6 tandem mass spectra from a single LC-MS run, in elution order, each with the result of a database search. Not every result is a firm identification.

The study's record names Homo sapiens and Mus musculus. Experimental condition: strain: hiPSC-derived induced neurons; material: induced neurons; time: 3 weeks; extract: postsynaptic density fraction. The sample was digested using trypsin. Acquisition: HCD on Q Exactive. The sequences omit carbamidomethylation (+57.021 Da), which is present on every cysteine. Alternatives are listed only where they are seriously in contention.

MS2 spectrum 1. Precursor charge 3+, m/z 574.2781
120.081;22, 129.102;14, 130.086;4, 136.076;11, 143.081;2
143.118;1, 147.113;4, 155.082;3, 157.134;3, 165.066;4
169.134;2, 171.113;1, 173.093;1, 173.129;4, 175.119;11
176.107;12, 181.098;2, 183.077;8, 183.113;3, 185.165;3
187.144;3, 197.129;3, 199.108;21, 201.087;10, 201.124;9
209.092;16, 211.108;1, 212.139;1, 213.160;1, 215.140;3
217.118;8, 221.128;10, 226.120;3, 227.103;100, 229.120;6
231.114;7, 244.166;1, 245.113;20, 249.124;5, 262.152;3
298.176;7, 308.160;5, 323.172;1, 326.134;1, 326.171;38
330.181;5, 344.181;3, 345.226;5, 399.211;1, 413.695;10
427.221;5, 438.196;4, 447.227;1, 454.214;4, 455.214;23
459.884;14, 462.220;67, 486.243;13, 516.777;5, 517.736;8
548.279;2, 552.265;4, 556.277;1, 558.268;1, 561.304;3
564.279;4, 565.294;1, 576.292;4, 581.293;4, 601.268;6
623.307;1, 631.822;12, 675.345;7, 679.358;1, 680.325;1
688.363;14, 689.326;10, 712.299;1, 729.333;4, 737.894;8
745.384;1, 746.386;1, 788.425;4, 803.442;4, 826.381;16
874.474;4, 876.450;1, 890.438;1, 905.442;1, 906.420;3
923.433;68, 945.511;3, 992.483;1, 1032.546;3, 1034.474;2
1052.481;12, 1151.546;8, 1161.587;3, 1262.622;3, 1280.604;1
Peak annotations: 169.134 is int. VP-CO, 173.129 is int. TV-CO, 175.119 is y1, 183.113 is int. TV-H2O, 197.129 is int. VP, 201.124 is int. TV, 211.108 is int. EV-H2O, 217.118 is a2, 226.120 is int. PQ, 227.103 is b2-H2O, 229.120 is int. EV, 245.113 is b2, 262.152 is y2, 298.176 is int. TVP, 323.172 is int. PPQ, 326.171 is b3-H2O, 344.181 is b3, 399.211 is y3, 413.695 is y7++, 427.221 is int. TVPE, 438.196 is int. PPQD, 455.214 is int. PEVE, 459.884 is y12+++, 462.220 is y8++, 486.243 is y4, 517.736 is y9-H2O++, 552.265 is b5-H2O, 601.268 is y5, 680.325 is y12-H2O++, 689.326 is y12++, 712.299 is y6-NH3, 729.333 is y6, 826.381 is y7, 906.420 is y8-NH3, 923.433 is y8, 992.483 is b9, 1034.474 is y9-H2O, 1052.481 is y9, 1151.546 is y10, 1280.604 is y11
Possible peptides: {"[Acetyl]-TTVPEVEPPQDSHSR": "90%"}
PTMs: acetylation on the N-terminus
Share of listed intensity explained: 63%
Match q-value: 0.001

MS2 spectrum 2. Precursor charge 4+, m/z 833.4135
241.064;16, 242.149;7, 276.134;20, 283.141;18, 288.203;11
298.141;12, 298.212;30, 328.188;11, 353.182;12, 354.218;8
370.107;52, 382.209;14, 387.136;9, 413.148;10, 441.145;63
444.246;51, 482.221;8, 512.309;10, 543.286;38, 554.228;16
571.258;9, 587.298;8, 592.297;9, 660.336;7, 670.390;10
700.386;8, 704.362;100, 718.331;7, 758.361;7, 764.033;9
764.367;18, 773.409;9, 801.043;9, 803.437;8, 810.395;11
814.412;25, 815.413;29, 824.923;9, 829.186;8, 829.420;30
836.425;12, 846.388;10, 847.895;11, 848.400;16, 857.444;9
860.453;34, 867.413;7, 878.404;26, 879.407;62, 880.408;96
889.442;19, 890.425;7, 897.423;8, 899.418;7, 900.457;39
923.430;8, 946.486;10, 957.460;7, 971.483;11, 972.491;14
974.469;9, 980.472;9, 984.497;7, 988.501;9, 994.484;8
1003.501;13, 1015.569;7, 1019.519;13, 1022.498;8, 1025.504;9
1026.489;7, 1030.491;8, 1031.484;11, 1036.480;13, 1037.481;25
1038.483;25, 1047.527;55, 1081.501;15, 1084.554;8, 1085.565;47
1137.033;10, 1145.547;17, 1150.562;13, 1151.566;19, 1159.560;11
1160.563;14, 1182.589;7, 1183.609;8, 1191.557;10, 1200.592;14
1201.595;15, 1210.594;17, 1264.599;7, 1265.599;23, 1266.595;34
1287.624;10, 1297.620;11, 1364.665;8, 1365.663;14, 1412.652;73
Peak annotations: nothing assigned
Possible peptides: no reliable match

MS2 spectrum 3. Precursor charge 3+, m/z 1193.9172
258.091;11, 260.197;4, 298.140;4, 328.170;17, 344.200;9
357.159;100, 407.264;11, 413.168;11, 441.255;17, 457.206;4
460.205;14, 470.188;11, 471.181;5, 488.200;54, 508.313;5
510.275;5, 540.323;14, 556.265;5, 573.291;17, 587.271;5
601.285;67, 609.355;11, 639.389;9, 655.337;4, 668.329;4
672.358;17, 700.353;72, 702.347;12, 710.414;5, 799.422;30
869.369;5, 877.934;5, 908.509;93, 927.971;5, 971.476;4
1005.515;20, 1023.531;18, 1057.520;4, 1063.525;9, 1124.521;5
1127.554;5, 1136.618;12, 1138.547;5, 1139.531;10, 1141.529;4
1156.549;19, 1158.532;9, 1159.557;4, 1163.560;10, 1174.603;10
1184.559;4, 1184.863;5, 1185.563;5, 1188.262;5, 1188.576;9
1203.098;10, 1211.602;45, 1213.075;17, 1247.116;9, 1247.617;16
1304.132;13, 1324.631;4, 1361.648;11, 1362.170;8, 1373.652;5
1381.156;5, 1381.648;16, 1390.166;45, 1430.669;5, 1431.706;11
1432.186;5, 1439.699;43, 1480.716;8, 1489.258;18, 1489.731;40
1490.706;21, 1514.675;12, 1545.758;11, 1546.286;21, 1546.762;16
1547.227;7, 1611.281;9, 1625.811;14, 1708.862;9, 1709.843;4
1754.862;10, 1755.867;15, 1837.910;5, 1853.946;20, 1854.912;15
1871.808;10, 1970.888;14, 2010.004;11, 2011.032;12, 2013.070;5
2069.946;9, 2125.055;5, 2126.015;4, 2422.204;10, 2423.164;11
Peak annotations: 258.091 is b2, 260.197 is y2, 298.140 is int. PAE, 328.170 is int. PVM, 344.200 is int. VML, 357.159 is b3, 407.264 is y3, 413.168 is int. PAED, 441.255 is int. PVML, 460.205 is a4, 470.188 is b4-H2O, 488.200 is b4, 508.313 is y4, 540.323 is int. PVMLV, 573.291 is a5, 601.285 is b5, 609.355 is y5, 639.389 is int. PVMLVV, 672.358 is a6, 700.353 is b6, 710.414 is y6, 799.422 is b7, 877.934 is y15++, 908.509 is y8, 971.476 is b9, 1005.515 is y18++, 1023.531 is y9, 1127.554 is y20++, 1136.618 is y10, 1138.547 is b11-H2O, 1139.531 is b11-NH3, 1156.549 is b11, 1203.098 is y22-NH3++, 1211.602 is y22++, 1247.116 is y23++, 1247.617 is y23++ isotope, 1304.132 is y24++, 1324.631 is b13, 1361.648 is y25++, 1381.156 is y26-H2O++, 1381.648 is y26-NH3++, 1390.166 is y26++, 1430.669 is y27-H2O++, 1439.699 is y27++, 1480.716 is y28-NH3++, 1545.758 is y29++, 1611.281 is y30++, 1625.811 is y14, 1754.862 is y15, 1755.867 is y15 isotope, 1853.946 is y16, 2010.004 is y18, 2125.055 is y19, 2422.204 is y22
Possible peptides: {"CPVMLVVGDNAPAEDGVVECNSKLDPTTTTFLK with an M+2 precursor": "99%"}
PTMs: only the fixed ones
Share of listed intensity explained: 71%
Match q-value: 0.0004

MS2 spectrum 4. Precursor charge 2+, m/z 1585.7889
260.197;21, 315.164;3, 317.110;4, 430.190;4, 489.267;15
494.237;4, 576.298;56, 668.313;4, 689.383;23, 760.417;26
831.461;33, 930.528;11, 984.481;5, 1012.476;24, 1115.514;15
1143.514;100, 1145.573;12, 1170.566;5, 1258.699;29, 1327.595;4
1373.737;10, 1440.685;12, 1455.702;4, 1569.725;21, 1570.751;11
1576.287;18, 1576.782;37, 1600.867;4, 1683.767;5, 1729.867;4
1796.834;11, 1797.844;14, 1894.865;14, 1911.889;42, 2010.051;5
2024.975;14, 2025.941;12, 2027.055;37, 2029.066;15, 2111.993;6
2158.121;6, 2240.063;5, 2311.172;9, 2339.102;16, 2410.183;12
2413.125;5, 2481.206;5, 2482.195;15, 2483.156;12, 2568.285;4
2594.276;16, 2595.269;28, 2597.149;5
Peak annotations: 260.197 is y2, 317.110 is int. SND, 489.267 is y4, 494.237 is b4, 576.298 is y5, 689.383 is y6, 760.417 is y7, 831.461 is y8, 930.528 is y9, 984.481 is a10, 1012.476 is b10, 1115.514 is a11, 1143.514 is b11, 1258.699 is y12, 1327.595 is b13, 1373.737 is y13, 1440.685 is b14, 1455.702 is b28++, 1569.725 is b15, 1576.287 is p-H2O++, 1576.782 is p-NH3++, 1600.867 is y15, 1683.767 is b16, 1796.834 is b17, 1797.844 is b17 isotope, 1894.865 is b18-NH3, 1911.889 is b18, 2010.051 is y19-NH3, 2024.975 is b19, 2027.055 is y19, 2111.993 is b20, 2158.121 is y20, 2240.063 is b21, 2339.102 is b22, 2410.183 is b23, 2481.206 is b24, 2482.195 is b24 isotope, 2594.276 is b25, 2595.269 is b25 isotope
Possible peptides: {"RSYSSSSGSLMPSLENLDLSQVAAISNDLK with an M+1 precursor": "99%"}
PTMs: none
Share of listed intensity explained: 88%
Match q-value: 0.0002

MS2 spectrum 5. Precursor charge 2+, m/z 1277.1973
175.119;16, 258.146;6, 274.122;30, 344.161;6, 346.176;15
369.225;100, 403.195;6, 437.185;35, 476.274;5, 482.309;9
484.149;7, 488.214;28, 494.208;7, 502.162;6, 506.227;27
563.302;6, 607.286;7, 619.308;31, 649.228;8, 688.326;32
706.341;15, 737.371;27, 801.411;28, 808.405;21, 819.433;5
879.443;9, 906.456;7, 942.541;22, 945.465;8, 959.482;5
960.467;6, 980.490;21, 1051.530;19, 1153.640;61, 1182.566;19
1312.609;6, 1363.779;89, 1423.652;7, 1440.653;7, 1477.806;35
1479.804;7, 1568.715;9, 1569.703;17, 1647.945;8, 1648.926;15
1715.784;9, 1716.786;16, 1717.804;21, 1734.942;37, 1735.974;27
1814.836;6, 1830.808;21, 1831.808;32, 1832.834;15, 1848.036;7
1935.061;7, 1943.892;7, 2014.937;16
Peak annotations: 175.119 is y1, 258.146 is int. SGL, 344.161 is b3-H2O, 369.225 is y3, 482.309 is y4, 488.214 is b5-H2O, 506.227 is b5, 619.308 is b6, 688.326 is b7-H2O, 706.341 is b7, 801.411 is b8-H2O, 819.433 is b8, 906.456 is b9, 942.541 is y8, 945.465 is b10-H2O, 1153.640 is y10, 1363.779 is y12, 1477.806 is y13, 1479.804 is b15-H2O, 1734.942 is y16, 1848.036 is y17, 1935.061 is y18
Possible peptides: {"[Delta:H(2)C(2)]-FSTSGLSISGLNPLPNPSYLLPPR": "85%"}
PTMs: an acetaldehyde adduct on the N-terminus
Share of listed intensity explained: 54%
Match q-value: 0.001

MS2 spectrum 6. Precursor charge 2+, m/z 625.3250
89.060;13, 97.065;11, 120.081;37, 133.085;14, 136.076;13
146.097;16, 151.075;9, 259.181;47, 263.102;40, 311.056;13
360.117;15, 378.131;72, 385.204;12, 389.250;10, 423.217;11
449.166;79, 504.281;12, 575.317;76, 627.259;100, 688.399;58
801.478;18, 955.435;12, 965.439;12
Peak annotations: 120.081 is immonium F, 263.102 is b2, 360.117 is b3-H2O, 378.131 is b3, 389.250 is y3, 449.166 is b4, 504.281 is y4, 575.317 is y5, 688.399 is y6, 801.478 is y7
Possible peptides: {"[Formyl]-SFDALLADLTR": "70%", "S[Formyl]FDALLADLTR": "15%"}
The peaks do not settle the modification site.